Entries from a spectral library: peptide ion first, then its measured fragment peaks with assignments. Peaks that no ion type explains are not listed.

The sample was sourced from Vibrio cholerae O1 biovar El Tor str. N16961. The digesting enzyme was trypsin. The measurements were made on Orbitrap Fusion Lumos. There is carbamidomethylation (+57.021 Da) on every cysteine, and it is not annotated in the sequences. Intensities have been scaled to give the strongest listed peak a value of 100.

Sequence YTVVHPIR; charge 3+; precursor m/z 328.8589
110.072 : 33 H immonium; 136.076 : 100 Y immonium; 158.092 : 2 y1-NH3; 173.129 : 37 int(TV-CO); 175.119 : 21 y1; 183.113 : 2 int(TV-H2O)
183.149 : 5 int(PI-CO); 193.132 : 5 y3^2+; 201.124 : 13 int(TV); 209.140 : 5 int(VH-CO); 211.144 : 3 int(PI); 235.119 : 3 int(HP)
237.136 : 11 int(VH); 247.108 : 2 b2-H2O; 261.661 : 20 y4^2+; 271.176 : 2 y2-NH3; 288.204 : 7 y2; 311.196 : 4 y5^2+
336.205 : 3 int(VVH); 367.245 : 3 y3-H2O; 368.229 : 10 y3-NH3; 385.256 : 68 y3; 505.289 : 2 y4-NH3; 522.315 : 28 y4
621.384 : 24 y5
ID confidence: confident

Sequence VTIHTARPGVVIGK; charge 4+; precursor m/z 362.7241
110.072 : 100 H immonium; 129.103 : 65 y1-H2O; 130.087 : 41 y1-NH3; 147.113 : 42 y1; 173.129 : 12 a2; 186.124 : 28 y2-H2O
204.135 : 89 y2; 239.114 : 16 int(HT); 251.151 : 15 int(IH); 317.219 : 31 y3; 352.198 : 20 int(TIH); 378.897 : 78 y11^3+
448.789 : 13 y9^2+; 467.267 : 21 b9^2+; 499.312 : 53 y10^2+; 516.803 : 16 b10^2+; 558.836 : 38 y11-H2O^2+; 567.842 : 48 y11^2+
997.617 : 17 y10
ID confidence: confident

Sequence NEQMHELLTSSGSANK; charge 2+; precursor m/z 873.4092
101.071 : 25 Q immonium; 110.072 : 35 H immonium; 129.103 : 85 y1-H2O; 147.113 : 27 y1; 216.098 : 26 a2; 244.092 : 45 b2
244.129 : 19 y2-NH3; 261.156 : 59 y2; 267.109 : 27 int(HE); 332.193 : 24 y3; 372.151 : 100 b3; 398.150 : 19 int(MHE)
419.225 : 18 y4; 476.245 : 29 y5; 503.191 : 18 b4; 563.279 : 29 y6; 612.258 : 27 a5; 622.320 : 19 y12^2+
640.249 : 44 b5; 650.308 : 40 y7; 751.361 : 56 y8; 769.292 : 79 b6; 864.434 : 65 y9; 864.896 : 34 precursor-NH3^2+
882.377 : 82 b7; 977.520 : 51 y10; 995.462 : 43 b8; 1078.509 : 21 b9-H2O; 1106.574 : 67 y11; 1243.631 : 53 y12
1374.671 : 25 y13
ID confidence: confident

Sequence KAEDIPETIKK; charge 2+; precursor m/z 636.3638
129.102 : 100 y1-H2O; 130.086 : 15 y1-NH3; 147.113 : 25 y1; 275.206 : 16 y2; 557.293 : 21 b5; 627.850 : 23 precursor-NH3^2+
715.432 : 38 y6; 828.518 : 14 y7; 997.523 : 21 b9; 1072.587 : 27 y9; 1143.621 : 37 y10
ID confidence: confident

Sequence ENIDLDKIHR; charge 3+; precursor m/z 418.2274
102.055 : 23 a1; 110.072 : 17 H immonium; 175.119 : 93 y1; 201.124 : 64 int(ID-CO); 226.082 : 33 b2-H2O; 229.118 : 32 int(ID)
277.182 : 24 y4^2+; 312.179 : 74 y2; 334.696 : 44 y5^2+; 391.239 : 57 y6^2+; 425.263 : 72 y3; 439.748 : 25 y7-H2O^2+
440.243 : 19 y7-NH3^2+; 448.752 : 100 y7^2+; 505.298 : 23 y8^2+; 553.359 : 41 y4; 668.385 : 66 y5; 781.469 : 15 y6
896.496 : 23 y7
ID confidence: confident